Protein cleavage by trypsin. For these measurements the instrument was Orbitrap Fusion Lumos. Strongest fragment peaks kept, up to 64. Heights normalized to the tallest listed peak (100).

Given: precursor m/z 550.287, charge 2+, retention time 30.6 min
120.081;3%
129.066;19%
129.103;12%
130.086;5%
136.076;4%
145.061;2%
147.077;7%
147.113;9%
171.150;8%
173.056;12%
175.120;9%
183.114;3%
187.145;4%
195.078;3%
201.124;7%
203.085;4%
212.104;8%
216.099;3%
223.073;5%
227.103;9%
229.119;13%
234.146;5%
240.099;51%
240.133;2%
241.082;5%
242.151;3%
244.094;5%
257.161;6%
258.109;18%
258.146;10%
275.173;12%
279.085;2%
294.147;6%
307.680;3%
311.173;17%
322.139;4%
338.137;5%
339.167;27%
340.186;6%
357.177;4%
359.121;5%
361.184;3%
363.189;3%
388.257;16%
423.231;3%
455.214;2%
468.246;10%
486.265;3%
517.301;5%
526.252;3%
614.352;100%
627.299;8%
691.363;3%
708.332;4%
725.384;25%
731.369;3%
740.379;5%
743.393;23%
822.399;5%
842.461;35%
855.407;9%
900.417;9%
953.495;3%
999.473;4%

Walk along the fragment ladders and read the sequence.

Given a precursor m/z of 550.287 and a charge of 2+, the neutral mass equals 1098.559 Da.

y ions in order from the C-terminus, measured from water plus a proton (19.018):
y1 147.113: +128.095 = K
y2 275.173: +128.060 = Q
y3 388.257: +113.084 = L/I
y4 517.301: +129.044 = E
y5 614.352: +97.051 = P
y6 743.393: +129.041 = E
y7 842.461: +99.068 = V
Remainder from the last y ion to MH+: 257.11 = a gap that fits A + W, or E + Q (order open)

The b series goes from the N-terminus, and its starting value is a proton (1.007):
b2 258.109: +257.102 = a gap that fits A + W, or E + Q (order open)
b3 357.177: +99.068 = V

Partial sequence: <gap 257.102>VEPELQK. Any L could be I.

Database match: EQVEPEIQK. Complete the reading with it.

EQ accounts for the 257.102 gap (calc. 257.101).
Calculated mass 1098.556 Da; observed 1098.559 Da.

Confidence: 99%
Peaks accounted for: 129.10 y1-H2O; 130.09 y1-NH3; 147.11 y1; 201.12 internal VE-CO; 227.10 internal EP; 229.12 internal VE; 240.10 b2-H2O; 241.08 b2-NH3; 242.15 internal IQ; 257.16 y2-H2O; 258.11 b2; 258.15 y2-NH3; 275.17 y2; 307.68 y5 2+; 339.17 b3-H2O; 340.19 internal PEI; 357.18 b3; 388.26 y3; 455.21 internal VEPE; 468.25 internal PEIQ; 517.30 y4; 614.35 y5; 725.38 y6-H2O; 743.39 y6; 842.46 y7; 953.50 y8-NH3